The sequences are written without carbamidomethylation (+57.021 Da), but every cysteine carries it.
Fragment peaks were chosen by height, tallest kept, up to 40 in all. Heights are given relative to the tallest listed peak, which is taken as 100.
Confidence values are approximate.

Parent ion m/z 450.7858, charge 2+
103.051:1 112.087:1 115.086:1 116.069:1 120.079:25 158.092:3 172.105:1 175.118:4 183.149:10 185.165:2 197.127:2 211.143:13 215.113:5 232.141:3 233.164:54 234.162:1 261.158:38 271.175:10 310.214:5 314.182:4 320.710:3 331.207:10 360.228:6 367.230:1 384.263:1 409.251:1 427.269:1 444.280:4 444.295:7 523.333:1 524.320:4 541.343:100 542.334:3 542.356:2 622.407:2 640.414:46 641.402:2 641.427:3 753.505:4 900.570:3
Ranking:
* FIVPLVGR | very high
Modified residues: none; Chemical formula: C44H73N11O9; Monoisotopic mass: 899.5593 Da; Precursor mass error: -2.5 ppm; Share of listed intensity explained: 93%; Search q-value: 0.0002; Neutral mass: 899.557 Da; Residues the ladder does not order: none
Annotated peaks: [(112.087, "R-NH3 immonium"), (120.079, "F immonium"), (158.092, "y1-NH3"), (175.118, "y1"), (183.149, "int PL-CO"), (197.127, "int VP"), (211.143, "int PL"), (215.113, "y2-NH3"), (232.141, "y2"), (233.164, "a2"), (261.158, "b2"), (271.175, "y5++"), (310.214, "int IVP"), (314.182, "y3-NH3"), (320.710, "y6++"), (331.207, "y3"), (360.228, "b3"), (367.230, "int PLVG"), (427.269, "y4-NH3"), (444.295, "y4"), (524.320, "y5-NH3"), (541.343, "y5"), (640.414, "y6"), (753.505, "y7"), (900.570, "p")]

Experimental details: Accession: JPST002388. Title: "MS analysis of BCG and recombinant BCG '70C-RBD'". Conditions of this sample: organism: Mycobacterium bovis BCG; medium: Sauton medium; extract: SDS-PAGE gel band, in-gel trypsin digest. Digestion: trypsin. Acquisition was done on TripleTOF 5600.